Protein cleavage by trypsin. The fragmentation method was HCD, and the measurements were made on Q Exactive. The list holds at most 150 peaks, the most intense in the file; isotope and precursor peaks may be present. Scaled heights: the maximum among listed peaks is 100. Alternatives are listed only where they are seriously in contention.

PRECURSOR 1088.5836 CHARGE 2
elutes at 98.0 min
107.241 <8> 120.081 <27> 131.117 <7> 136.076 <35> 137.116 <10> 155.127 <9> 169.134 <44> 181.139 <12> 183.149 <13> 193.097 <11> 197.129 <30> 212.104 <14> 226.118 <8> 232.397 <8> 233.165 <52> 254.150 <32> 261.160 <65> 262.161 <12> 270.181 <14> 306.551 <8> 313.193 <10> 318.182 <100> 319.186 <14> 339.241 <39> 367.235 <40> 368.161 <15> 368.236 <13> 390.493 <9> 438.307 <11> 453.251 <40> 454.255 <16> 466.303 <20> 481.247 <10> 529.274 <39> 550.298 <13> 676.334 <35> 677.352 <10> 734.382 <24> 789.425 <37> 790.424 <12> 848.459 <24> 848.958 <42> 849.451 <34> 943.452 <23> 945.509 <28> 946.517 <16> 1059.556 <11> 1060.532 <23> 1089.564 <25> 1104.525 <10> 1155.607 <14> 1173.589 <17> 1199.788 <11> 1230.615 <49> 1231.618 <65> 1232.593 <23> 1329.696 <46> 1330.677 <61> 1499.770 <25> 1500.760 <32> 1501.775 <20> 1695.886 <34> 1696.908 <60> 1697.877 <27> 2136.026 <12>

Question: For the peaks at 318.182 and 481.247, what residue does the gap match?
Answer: Delta = 163.065; match: tyrosine (Y) (residue mass 163.063).

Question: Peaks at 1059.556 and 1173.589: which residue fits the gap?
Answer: The two peaks differ by 114.033; this matches asparagine (N), residue mass 114.043.

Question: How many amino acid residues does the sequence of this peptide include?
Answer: Peptide length = 21 residues.

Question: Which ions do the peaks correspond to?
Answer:
F immonium 120.081
Y immonium 136.076
y1-H2O 137.116
y1 155.127
internal PV-CO 169.134
internal PV 197.129
a2 233.165
internal PVG 254.150
b2 261.160
b2 isotope 262.161
internal VGI 270.181
y3 313.193
b3 318.182
b3 isotope 319.186
internal PVGI 367.235
internal FGY 368.161
internal PVGI isotope 368.236
a4 453.251
a4 isotope 454.255
internal PVGIV 466.303
b4 481.247
y5 529.274
y6 676.334
b6 677.352
b7 734.382
y7 789.425
y7 isotope 790.424
y17++ 848.459
y17++ isotope 848.958
y9 945.509
y9 isotope 946.517
y10 1059.556
y11-H2O 1155.607
y11 1173.589
y12 1230.615
y12 isotope 1231.618
y13 1329.696
y15 1499.770
y17 1695.886

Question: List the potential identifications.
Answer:
* IFGYPVGIVGNNGVLFSESAK(+8) (secure, 99%)

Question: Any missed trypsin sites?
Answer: Count: 0.

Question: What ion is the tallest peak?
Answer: For m/z 318.182, the assignment is b3: the first 3 residues (IFG), charge 1+.

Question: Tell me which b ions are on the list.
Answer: b2, b3, b4, b6 and b7.